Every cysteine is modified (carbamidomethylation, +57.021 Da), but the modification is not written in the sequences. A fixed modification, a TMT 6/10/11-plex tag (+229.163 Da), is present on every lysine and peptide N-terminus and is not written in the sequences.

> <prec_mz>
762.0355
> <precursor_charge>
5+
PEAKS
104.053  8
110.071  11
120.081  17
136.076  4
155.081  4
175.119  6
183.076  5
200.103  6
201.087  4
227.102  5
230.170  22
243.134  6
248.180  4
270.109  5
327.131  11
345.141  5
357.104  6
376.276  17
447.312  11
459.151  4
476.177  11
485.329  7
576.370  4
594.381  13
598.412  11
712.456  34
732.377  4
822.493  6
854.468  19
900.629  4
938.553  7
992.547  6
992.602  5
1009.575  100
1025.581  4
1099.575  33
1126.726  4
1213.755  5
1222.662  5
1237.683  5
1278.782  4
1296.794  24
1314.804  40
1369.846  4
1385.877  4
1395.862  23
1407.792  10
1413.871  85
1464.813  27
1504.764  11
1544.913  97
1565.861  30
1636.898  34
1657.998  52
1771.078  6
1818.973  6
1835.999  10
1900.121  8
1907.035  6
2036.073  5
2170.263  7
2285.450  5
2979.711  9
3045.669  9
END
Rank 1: KLISPESTVMLLEAQAATGGIIDPHRNEK (confidence 99%)
Monoisotopic mass: 3805.1380 Da
Precursor mass error: +0.8 ppm
Bonds covered: 18 of 28
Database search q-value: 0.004
Protein: Desmoplakin (DSP, P15924)
Protein positions: 2038-2066
Peak annotations: 1009.575 [y6], 1544.913 [b10], 1413.871 [b9], 1657.998 [b11], 1314.804 [b8], 1636.898 [y13], 1565.861 [y12], 1464.813 [y11], 1296.794 [b8-H2O], 1395.862 [b9-H2O], 230.170 [whole tag], 854.468 [y14++], 376.276 [y1], 110.071 [imm H], 1835.999 [y15], 1407.792 [y10], 104.053 [imm M], 1900.121 [b13], 2170.263 [b16], 992.547 [y6-NH3], 1907.035 [y16], 1771.078 [b12], 243.134 [LE internal], 1818.973 [y15-NH3], 200.103 [AQ internal], 227.102 [PE internal], 1213.755 [b7], 1237.683 [y8], 183.076 [EA-H2O internal], 2036.073 [y17], 1385.877 [a9], 201.087 [EA internal], 1126.726 [b6], 900.629 [b4]

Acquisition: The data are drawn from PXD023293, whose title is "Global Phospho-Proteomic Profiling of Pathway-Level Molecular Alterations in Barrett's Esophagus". The biological material was derived from Homo sapiens. Recorded for this sample: material: esophageal biopsy; multiplexed: Barrett's esophagus, paired adjacent normal and non-Barrett's control biopsies. The protein sample was treated with trypsin for digestion. Data were collected on Q Exactive HF-X. These are deconvoluted peaks, so an ion of higher charge, the precursor included, can appear at its 1+ m/z.